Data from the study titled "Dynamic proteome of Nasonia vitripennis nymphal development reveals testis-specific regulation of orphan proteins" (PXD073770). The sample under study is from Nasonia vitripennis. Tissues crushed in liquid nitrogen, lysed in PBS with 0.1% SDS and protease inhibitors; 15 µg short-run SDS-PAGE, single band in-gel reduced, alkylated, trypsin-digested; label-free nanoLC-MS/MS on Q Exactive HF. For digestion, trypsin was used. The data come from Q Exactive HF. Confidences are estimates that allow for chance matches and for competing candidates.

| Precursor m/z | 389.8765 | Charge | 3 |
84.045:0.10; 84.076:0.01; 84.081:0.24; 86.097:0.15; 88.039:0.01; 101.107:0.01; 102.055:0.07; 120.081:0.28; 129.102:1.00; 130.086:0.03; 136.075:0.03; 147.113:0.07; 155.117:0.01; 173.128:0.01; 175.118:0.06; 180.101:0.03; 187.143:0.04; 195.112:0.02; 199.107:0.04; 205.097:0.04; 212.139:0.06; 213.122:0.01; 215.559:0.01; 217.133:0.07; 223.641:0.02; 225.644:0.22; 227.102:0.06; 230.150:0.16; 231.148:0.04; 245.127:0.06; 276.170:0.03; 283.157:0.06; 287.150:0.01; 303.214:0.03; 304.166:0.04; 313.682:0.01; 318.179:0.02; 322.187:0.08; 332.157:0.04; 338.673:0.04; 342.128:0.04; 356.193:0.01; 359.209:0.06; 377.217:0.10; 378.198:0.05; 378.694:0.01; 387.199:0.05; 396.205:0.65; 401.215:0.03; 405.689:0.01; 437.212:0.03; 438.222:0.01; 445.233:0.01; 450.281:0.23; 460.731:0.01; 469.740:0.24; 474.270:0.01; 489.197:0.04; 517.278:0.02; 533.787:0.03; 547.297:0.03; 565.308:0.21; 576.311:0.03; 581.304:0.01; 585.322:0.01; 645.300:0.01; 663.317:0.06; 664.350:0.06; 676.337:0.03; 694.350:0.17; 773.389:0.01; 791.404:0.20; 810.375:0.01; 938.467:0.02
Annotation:
147.113: y1+ +K
303.214: y2+ +R
450.281: y3+ +F
225.644: y3++
565.308: y4+ +D
283.157: y4++
694.350: y5+ +E
791.404: y6+ +P
396.205: y6++
938.467: y7+ +F
469.740: y7++
533.787: y8++ +K
356.193: y8+++
230.150: b2+ +TK
377.217: b3+ +F
474.270: b4+ +P
129.102: y1-H2O+
130.086: y1-NH3+
217.133: y3-NH3++
547.297: y4-H2O+
676.337: y5-H2O+
338.673: y5-H2O++
773.389: y6-H2O+
387.199: y6-H2O++
460.731: y7-H2O++
212.139: b2-H2O+
213.122: b2-NH3+
359.209: b3-H2O+
199.107: internal PE-CO
227.102: internal PE
245.127: internal FP
276.170: internal KF
342.128: internal PED
489.197: internal FPED
645.300: internal PEDFR
84.045: E-H2O immonium
84.081: K-NH3 immonium
88.039: D immonium
101.107: K immonium
102.055: E immonium
120.081: F immonium
First choice: TKFPEDFRK
Confidence in the match: 99%
PTMs: none
Molecular formula: C54H82N14O15
Theoretical neutral mass: 1166.6084 Da
Error: -0.6 ppm
Bonds covered: 8 of 8
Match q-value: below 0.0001
Protein: Apolipophorins (100120378, A0A7M7G5E8)
Location: 600-608